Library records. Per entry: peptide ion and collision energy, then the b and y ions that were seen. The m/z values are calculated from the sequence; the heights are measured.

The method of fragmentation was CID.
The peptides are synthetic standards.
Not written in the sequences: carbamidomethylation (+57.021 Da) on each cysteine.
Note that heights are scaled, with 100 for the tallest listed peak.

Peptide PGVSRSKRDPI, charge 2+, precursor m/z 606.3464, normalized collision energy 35
(229.155 2) [y2];(254.150 1) [b3]
(341.182 1) [b4];(356.709 1) [b7^2]
(358.208 1) [y6^2];(434.759 4) [b8^2]
(436.259 1) [y7^2];(492.273 100) [b9^2]
(497.283 1) [b5];(500.283 1) [y4]
(529.309 2) [y9^2];(557.820 2) [y10^2]
(584.315 2) [b6];(628.378 1) [y5]
(712.410 2) [b7];(715.410 1) [y6]
(958.543 1) [y8];(983.538 1) [b9]

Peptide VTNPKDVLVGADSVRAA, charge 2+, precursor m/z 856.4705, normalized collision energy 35
(315.166 1) [b3];(317.193 3) [y3]
(412.219 2) [b4];(416.262 2) [y4]
(423.227 1) [y9^2];(434.250 1) [b8^2]
(503.294 35) [y5];(512.295 1) [b10^2]
(529.304 1) [y11^2];(540.314 3) [b5]
(605.327 1) [b12^2];(618.321 12) [y6]
(650.865 12) [y13^2];(655.341 15) [b6]
(689.358 13) [y7];(698.378 1) [b14^2]
(699.391 74) [y14^2];(746.379 100) [y8]
(754.409 19) [b7];(756.412 20) [y15^2]
(776.428 17) [b15^2];(806.936 15) [y16^2]
(811.947 15) [b16^2];(845.448 21) [y9]
(867.493 7) [b8];(958.532 55) [y10]
(966.562 22) [b9];(1023.583 4) [b10]
(1057.600 35) [y11];(1094.620 4) [b11]
(1172.627 44) [y12];(1209.647 17) [b12]
(1296.679 1) [b13];(1300.722 5) [y13]
(1395.748 2) [b14];(1397.775 23) [y14]
(1511.818 2) [y15];(1551.849 1) [b15]
(1612.865 1) [y16]

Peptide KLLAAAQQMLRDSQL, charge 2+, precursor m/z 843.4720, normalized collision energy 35
(242.186 1) [b2];(260.160 1) [y2]
(347.193 1) [y3];(355.270 4) [b3]
(426.307 6) [b4];(462.219 1) [y4]
(478.273 1) [b9^2];(497.345 10) [b5]
(534.815 1) [b10^2];(568.382 8) [b6]
(595.303 1) [y10^2];(612.866 8) [b11^2]
(618.321 24) [y5];(666.340 2) [y12^2]
(670.379 20) [b12^2];(696.440 12) [b7]
(713.895 27) [b13^2];(722.882 11) [y13^2]
(731.405 13) [y6];(777.925 100) [b14^2]
(779.424 10) [y14^2];(824.499 6) [b8]
(862.445 10) [y7];(955.539 8) [b9]
(990.504 15) [y8];(1068.623 17) [b10]
(1118.562 11) [y9];(1189.599 24) [y10]
(1224.724 7) [b11];(1260.636 19) [y11]
(1331.674 12) [y12];(1339.751 8) [b12]
(1426.783 7) [b13];(1444.758 9) [y13]
(1557.842 3) [y14]

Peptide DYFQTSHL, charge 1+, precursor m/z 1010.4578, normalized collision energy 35
(356.193 16) [y3];(426.166 4) [b3]
(457.241 22) [y4];(554.225 5) [b4]
(585.299 11) [y5];(655.272 16) [b5]
(732.367 38) [y6];(742.304 11) [b6]
(879.363 100) [b7];(895.431 79) [y7]

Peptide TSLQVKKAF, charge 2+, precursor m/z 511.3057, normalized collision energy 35
(166.086 16) [y1];(189.087 11) [b2]
(237.123 19) [y2];(247.160 1) [y4^2]
(296.694 1) [y5^2];(302.171 4) [b3]
(329.200 3) [b6^2];(360.724 5) [y6^2]
(365.218 26) [y3];(393.248 7) [b7^2]
(417.266 100) [y7^2];(428.766 81) [b8^2]
(430.230 16) [b4];(460.782 39) [y8^2]
(493.313 53) [y4];(529.298 16) [b5]
(592.382 42) [y5];(657.393 4) [b6]
(720.440 27) [y6];(785.488 31) [b7]
(833.524 15) [y7];(856.525 10) [b8]
(920.556 1) [y8]

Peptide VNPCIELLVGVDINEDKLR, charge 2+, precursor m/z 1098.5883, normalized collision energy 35
(311.171 1) [b3];(416.298 5) [y3]
(471.202 1) [b4];(531.325 3) [y4]
(551.299 1) [y9^2];(584.286 2) [b5]
(629.344 1) [y11^2];(660.367 2) [y5]
(713.329 5) [b6];(742.428 1) [y13^2]
(774.410 9) [y6];(806.949 2) [y14^2]
(826.413 11) [b7];(863.491 3) [y15^2]
(887.495 31) [y7];(939.497 25) [b8]
(943.506 1) [y16^2];(992.033 83) [y17^2]
(1002.521 32) [y8];(1011.532 2) [b18^2]
(1038.565 22) [b9];(1049.054 8) [y18^2]
(1101.590 1) [y9];(1158.611 100) [y10]
(1194.655 12) [b11];(1257.680 49) [y11]
(1309.682 2) [b12];(1370.764 25) [y12]
(1422.766 1) [b13];(1483.848 12) [y13]
(1536.809 1) [b14];(1612.891 11) [y14]
(1665.852 1) [b15];(1725.974 3) [y15]
(1780.879 1) [b16];(1886.005 1) [y16]
(1908.974 1) [b17];(1983.058 1) [y17]

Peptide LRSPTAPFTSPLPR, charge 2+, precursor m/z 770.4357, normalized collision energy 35
(270.192 18) [b2];(272.172 9) [y2]
(357.224 20) [b3];(362.211 1) [b7^2]
(385.256 2) [y3];(409.232 1) [y7^2]
(454.277 1) [b4];(457.758 3) [y8^2]
(482.309 16) [y4];(486.269 3) [b9^2]
(493.277 4) [y9^2];(529.785 2) [b10^2]
(543.801 2) [y10^2];(555.325 5) [b5]
(569.341 19) [y5];(578.311 2) [b11^2]
(592.327 9) [y11^2];(626.362 20) [b6]
(635.843 5) [y12^2];(670.388 8) [y6]
(683.380 3) [b13^2];(713.894 8) [y13^2]
(723.415 2) [b7];(817.457 4) [y7]
(870.483 9) [b8];(914.509 100) [y8]
(971.531 5) [b9];(985.547 25) [y9]
(1058.563 17) [b10];(1086.594 10) [y10]
(1155.616 1) [b11];(1183.647 84) [y11]
(1268.700 38) [b12];(1270.679 76) [y12]
(1365.753 7) [b13]

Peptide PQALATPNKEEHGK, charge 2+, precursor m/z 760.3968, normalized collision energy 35
(226.119 10) [b2];(297.156 33) [b3]
(341.193 18) [y3];(410.240 19) [b4]
(469.738 3) [y8^2];(470.236 12) [y4]
(481.277 5) [b5];(520.262 2) [y9^2]
(525.783 2) [b10^2];(582.325 22) [b6]
(590.304 2) [b11^2];(599.278 7) [y5]
(647.841 34) [y12^2];(658.833 14) [b12^2]
(711.870 29) [y13^2];(727.373 8) [y6]
(793.420 5) [b8];(841.416 7) [y7]
(921.515 10) [b9];(938.469 100) [y8]
(1039.517 51) [y9];(1050.558 15) [b10]
(1110.554 39) [y10];(1179.600 23) [b11]
(1223.638 16) [y11];(1294.675 30) [y12]
(1316.659 11) [b12];(1373.681 4) [b13]

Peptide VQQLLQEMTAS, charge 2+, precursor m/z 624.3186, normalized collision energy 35
(177.087 1) [y2];(228.134 3) [b2]
(278.135 5) [y3];(356.193 8) [b3]
(409.175 14) [y4];(469.277 20) [b4]
(538.218 90) [y5];(582.361 73) [b5]
(666.276 72) [y6];(710.420 100) [b6]
(779.360 20) [y7];(839.462 22) [b7]
(892.444 10) [y8];(970.503 26) [b8]
(1020.503 3) [y9];(1071.550 17) [b9]
(1142.587 2) [b10];(1148.562 1) [y10]

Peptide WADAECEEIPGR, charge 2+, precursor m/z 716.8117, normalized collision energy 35
(232.140 1) [y2];(258.124 4) [b2]
(329.193 100) [y3];(373.151 6) [b3]
(430.700 1) [y7^2];(442.277 22) [y4]
(444.188 3) [b4];(495.221 1) [y8^2]
(571.320 10) [y5];(573.230 9) [b5]
(588.253 2) [y10^2];(623.772 1) [y11^2]
(700.362 10) [y6];(733.261 3) [b6]
(860.393 28) [y7];(862.304 5) [b7]
(989.436 18) [y8];(991.346 14) [b8]
(1060.473 11) [y9];(1104.430 87) [b9]
(1175.500 23) [y10];(1201.483 1) [b10]
(1246.537 3) [y11];(1258.505 1) [b11]